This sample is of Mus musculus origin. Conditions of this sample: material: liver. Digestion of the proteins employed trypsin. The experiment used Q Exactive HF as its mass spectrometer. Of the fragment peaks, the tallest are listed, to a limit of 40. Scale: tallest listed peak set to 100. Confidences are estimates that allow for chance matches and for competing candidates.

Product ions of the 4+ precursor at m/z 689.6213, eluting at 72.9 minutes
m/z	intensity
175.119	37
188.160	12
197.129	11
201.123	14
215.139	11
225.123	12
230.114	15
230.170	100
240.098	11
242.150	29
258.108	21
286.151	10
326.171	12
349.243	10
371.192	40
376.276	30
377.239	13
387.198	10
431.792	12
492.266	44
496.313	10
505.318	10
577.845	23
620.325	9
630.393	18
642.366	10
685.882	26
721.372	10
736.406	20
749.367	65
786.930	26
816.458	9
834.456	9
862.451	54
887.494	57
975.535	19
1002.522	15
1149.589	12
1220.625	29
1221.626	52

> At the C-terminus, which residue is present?
It is lysine (K).

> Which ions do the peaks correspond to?
376.276 is y1 | 505.318 is y2 | 431.792 is y3^2 | 496.313 is y4^2 | 577.845 is y5^2 | 642.366 is y6^2 | 685.882 is y7^2 | 736.406 is y8^2 | 786.930 is y9^2 | 242.150 is b2 | 371.192 is b3 | 225.123 is b2-NH3 | 230.170 is tag ion

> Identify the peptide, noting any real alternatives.
IQEITEQLDITTSEYEK[+229.1629]EK[+229.1629] (very high, 99%)

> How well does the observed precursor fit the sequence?
The error is -0.7 ppm relative to the theoretical m/z of 689.6218.